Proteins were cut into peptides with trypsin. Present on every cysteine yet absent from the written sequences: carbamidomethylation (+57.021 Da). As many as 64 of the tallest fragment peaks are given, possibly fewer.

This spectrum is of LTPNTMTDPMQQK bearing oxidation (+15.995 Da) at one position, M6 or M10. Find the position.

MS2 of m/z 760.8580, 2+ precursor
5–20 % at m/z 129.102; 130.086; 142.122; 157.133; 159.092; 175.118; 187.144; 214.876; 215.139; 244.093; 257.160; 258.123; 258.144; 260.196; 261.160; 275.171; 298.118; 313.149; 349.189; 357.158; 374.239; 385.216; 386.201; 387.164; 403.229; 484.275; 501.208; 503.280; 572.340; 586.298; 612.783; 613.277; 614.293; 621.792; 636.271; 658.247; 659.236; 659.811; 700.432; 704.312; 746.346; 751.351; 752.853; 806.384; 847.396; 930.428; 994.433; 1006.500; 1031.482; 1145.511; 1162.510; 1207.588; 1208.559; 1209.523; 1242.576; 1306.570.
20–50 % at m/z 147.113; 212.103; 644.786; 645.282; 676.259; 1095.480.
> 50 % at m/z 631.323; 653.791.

Agreement with y5 at 631.323, y6 at 746.346 and y7 at 847.396 is found for M6 but not for M10. LTPNTM(ox)TDPMQQK, with M6 as the site.

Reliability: almost certain
Peak labels:
- y1-H2O, 129.10
- y1-NH3, 130.09
- y1, 147.11
- a2, 187.14
- PN internal, 212.10
- b2, 215.14
- y2-H2O, 257.16
- y2-NH3, 258.14
- y2, 275.17
- TPN internal, 313.15
- PMQ internal, 357.16
- y3-H2O, 385.22
- y3-NH3, 386.20
- y3, 403.23
- y5-NH3, 614.29
- y11-CH4SO++, 621.79
- y5, 631.32
- y11-H2O++, 644.79
- y11-NH3++, 645.28
- y11++, 653.79
- PNTM(ox)TD internal, 676.26
- y12++, 704.31
- y6, 746.35
- y7, 847.40
- y8-CH4SO, 930.43
- y8, 994.43
- y9-CH4SO, 1031.48
- y9, 1095.48
- y10, 1209.52
- y11-CH4SO, 1242.58
- y11, 1306.57